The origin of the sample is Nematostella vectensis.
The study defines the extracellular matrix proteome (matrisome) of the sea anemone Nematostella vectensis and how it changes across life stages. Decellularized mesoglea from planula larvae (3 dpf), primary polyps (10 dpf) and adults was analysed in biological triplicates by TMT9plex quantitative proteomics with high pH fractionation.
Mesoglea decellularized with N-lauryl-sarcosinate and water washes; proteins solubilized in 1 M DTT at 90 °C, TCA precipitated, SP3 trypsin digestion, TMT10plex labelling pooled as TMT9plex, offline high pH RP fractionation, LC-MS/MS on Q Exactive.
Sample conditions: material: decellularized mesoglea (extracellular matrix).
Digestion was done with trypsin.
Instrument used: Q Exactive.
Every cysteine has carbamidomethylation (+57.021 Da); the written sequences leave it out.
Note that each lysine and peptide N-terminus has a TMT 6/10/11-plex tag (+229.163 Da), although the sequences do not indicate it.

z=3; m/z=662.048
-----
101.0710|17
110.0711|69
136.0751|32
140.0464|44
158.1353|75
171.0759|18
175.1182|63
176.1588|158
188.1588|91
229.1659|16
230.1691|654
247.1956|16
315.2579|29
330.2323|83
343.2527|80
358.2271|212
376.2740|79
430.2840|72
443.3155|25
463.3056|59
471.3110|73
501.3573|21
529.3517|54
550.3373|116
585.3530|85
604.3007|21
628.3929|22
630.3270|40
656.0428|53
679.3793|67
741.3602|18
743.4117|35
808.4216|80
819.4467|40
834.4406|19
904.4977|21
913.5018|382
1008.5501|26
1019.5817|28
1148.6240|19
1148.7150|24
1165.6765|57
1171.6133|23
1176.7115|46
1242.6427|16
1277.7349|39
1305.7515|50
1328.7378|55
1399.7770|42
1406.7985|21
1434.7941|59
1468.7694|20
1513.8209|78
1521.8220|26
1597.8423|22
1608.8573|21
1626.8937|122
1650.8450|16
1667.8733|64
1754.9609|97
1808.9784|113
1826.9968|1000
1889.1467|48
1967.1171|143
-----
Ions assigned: whole tag = 230.1691 | b1 = 358.2271 | y10 = 1626.8937 | y3 = 550.3373 | b3 = 585.3530 | a1 = 330.2323 | y5 = 808.4216 | y1 = 376.2740 | y9 = 1513.8209 | b2 = 471.3110 | y4 = 679.3793 | b8 = 1434.7941 | y2 = 463.3056 | y6 = 1165.6765 | y7 = 1328.7378 | precursor-H2O^3 = 656.0428 | b7 = 1305.7515 | b6 = 1176.7115 | y8 = 1399.7770 | b5 = 819.4467 | Imm-Y = 136.0751 | b9 = 1521.8220 | a2 = 443.3155 | a6 = 1148.7150 | b10 = 1608.8573 | a8 = 1406.7985 | Imm-Q = 101.0710
Candidates:
- QLNAYKEESSK | 99%
Elemental formula: C79[13C]12H149N18[15N]3O27 | Backbone bonds with an ion: 10 of 10 | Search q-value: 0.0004 | From protein: WH1 domain-containing protein (NEMVEDRAFT_v1g91920, A7RSE6) | Residues: 225-235